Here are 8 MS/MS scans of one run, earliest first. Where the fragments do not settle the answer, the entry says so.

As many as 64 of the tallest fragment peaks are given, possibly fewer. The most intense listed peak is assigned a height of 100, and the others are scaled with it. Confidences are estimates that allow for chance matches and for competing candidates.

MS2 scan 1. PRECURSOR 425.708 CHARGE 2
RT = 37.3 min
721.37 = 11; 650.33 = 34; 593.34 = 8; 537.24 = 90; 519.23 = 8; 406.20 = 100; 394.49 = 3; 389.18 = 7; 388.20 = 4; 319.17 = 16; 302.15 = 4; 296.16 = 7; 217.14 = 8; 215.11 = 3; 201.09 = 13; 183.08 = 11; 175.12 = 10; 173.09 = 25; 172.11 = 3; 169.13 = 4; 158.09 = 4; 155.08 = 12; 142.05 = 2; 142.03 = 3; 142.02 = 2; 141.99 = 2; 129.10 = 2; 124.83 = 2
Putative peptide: EALAM(ox)GSR (confidence 0.95)
Modified residues: oxidation on M5
Formula: C33H59N11O13S
Bond coverage: 5 of 7
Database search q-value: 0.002
Protein's organism: Homo sapiens
Fragment ions: y1 = 175.12, y3 = 319.17, y5 = 537.24, y6 = 650.33, y7 = 721.37, b2 = 201.09, y1-NH3 = 158.09, y3-NH3 = 302.15, y5-H2O = 519.23, b2-H2O = 183.08, b3-H2O = 296.16, a2 = 173.09

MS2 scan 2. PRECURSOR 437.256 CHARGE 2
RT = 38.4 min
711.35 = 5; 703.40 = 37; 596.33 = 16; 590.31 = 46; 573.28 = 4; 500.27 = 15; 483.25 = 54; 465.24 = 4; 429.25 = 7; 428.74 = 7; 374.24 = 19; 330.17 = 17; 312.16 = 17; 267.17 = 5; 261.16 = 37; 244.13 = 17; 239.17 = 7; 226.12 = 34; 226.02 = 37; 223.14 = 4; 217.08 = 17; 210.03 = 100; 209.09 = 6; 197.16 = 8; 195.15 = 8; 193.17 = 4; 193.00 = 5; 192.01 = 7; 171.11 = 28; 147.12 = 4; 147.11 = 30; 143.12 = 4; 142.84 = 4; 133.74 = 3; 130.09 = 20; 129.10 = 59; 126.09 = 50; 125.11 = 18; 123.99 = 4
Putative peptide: none found

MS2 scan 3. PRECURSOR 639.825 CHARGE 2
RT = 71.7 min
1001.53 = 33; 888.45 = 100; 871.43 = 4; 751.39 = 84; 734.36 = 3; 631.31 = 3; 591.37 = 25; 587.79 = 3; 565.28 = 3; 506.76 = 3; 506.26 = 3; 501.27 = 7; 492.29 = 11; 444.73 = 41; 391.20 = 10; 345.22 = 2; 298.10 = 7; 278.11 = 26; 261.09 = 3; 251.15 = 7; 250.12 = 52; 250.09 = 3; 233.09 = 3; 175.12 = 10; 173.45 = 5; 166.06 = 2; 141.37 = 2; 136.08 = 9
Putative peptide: unidentified

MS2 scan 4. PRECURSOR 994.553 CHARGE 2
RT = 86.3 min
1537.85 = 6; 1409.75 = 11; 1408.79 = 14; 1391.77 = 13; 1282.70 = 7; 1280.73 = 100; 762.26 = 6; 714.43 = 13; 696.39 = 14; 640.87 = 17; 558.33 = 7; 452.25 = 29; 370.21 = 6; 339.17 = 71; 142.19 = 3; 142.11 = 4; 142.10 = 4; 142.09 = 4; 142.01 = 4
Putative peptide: unassigned

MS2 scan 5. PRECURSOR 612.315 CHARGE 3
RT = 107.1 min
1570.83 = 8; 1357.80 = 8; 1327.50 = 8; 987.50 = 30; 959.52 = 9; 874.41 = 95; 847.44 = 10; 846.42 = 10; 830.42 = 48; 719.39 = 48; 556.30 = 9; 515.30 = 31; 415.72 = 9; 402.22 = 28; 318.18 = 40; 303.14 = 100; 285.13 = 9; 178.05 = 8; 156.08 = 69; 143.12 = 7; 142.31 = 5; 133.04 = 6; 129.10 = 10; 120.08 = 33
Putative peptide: unidentified

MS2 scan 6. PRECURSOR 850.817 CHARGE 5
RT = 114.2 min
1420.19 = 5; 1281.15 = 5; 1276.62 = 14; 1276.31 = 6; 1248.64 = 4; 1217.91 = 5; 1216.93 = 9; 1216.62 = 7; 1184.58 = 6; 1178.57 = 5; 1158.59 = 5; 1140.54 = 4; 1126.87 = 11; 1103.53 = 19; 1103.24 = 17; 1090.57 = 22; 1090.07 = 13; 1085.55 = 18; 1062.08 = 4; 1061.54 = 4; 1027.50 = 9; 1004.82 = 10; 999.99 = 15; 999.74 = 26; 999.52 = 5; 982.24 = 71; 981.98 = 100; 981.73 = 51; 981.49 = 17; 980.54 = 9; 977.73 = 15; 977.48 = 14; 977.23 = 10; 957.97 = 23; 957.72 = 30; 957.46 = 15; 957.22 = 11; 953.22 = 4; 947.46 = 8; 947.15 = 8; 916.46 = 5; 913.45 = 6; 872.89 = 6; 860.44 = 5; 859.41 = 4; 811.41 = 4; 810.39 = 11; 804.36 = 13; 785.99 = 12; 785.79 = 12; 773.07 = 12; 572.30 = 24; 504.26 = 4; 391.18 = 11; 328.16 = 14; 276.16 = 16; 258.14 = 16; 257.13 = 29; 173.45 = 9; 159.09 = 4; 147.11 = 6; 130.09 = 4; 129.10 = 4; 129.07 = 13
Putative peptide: GAQAPPTFRAQDYTWEDHGYSLIQRLYPEGGQLLDEK (confidence 0.90)
Modified residues: none
Formula: C191H281N51O60
Bond coverage: 10 of 36
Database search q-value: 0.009
Protein's organism: Homo sapiens
Fragment ions: y1 = 147.11, y2 = 276.16, y3 = 391.18, y4 = 504.26, y10 = 1085.55, y19^2+ = 1090.07, y20^2+ = 1158.59, b2 = 129.07, b3 = 257.13, b4 = 328.16, y1-H2O = 129.10, y1-NH3 = 130.09, y2-H2O = 258.14, W immonium = 159.09, y19^2+ M+1 = 1090.57

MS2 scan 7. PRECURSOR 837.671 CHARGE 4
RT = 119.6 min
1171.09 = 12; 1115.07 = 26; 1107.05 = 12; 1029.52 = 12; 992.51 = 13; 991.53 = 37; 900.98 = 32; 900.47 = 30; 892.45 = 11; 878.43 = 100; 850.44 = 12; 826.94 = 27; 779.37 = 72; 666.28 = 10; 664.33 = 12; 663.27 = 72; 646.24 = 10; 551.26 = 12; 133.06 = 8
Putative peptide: not identified

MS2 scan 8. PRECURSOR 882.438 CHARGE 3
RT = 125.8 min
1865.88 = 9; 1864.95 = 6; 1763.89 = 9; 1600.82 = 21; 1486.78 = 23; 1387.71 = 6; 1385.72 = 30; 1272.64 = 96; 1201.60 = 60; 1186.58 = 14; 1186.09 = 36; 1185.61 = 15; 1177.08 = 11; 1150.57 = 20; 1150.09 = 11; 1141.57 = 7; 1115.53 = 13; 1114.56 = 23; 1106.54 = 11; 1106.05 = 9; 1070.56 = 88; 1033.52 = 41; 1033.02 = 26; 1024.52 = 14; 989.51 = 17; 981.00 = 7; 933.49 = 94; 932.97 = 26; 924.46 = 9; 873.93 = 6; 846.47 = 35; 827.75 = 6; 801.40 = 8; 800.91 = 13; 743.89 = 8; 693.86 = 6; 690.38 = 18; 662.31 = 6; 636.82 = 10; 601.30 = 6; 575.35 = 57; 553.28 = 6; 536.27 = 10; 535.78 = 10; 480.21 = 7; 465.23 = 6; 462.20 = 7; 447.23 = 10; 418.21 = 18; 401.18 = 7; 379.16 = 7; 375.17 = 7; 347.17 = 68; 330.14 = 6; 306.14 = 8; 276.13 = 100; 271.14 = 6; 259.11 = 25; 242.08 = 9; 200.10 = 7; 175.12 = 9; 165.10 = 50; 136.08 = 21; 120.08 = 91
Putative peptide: FQAAYSLTYNTIAMHSGVDTSVLR (confidence 0.99)
Modified residues: none
Formula: C117H181N31O37S
Bond coverage: 18 of 23
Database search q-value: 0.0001
Protein's organism: Homo sapiens
Fragment ions: y1 = 175.12, y5 = 575.35, y6 = 690.38, y8 = 846.47, y9 = 933.49, y10 = 1070.56, y10^2+ = 535.78, y11 = 1201.60, y11^2+ = 601.30, y12 = 1272.64, y12^2+ = 636.82, y13 = 1385.72, y14 = 1486.78, y14^2+ = 743.89, y15 = 1600.82, y15^2+ = 800.91, y16 = 1763.89, y17 = 1864.95, y17^2+ = 932.97, y18^2+ = 989.51, y19^2+ = 1033.02, y20^2+ = 1114.56, y21^2+ = 1150.09, y22^2+ = 1185.61, b2 = 276.13, b3 = 347.17, b4 = 418.21, y16-NH3^2+ = 873.93, y17-NH3^2+ = 924.46, y18-NH3^2+ = 981.00, y19-NH3^2+ = 1024.52, y20-NH3^2+ = 1106.05, y21-NH3^2+ = 1141.57, y22-NH3^2+ = 1177.08, b2-NH3 = 259.11, b3-NH3 = 330.14, b4-NH3 = 401.18, internal QA = 200.10, internal QAA = 271.14, internal AAY = 306.14, internal TYN = 379.16, internal TYNT = 480.21, F immonium = 120.08, Y immonium = 136.08, y19^2+ M+1 = 1033.52

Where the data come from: The specimen is from Homo sapiens. The sample: strain: HepG2; material: cell lysate; extract: anti-Flag pull-down; time: 24 h after adenovirus. Peptides were produced with trypsin as the protease. Spectra were recorded on Orbitrap Fusion using HCD fragmentation.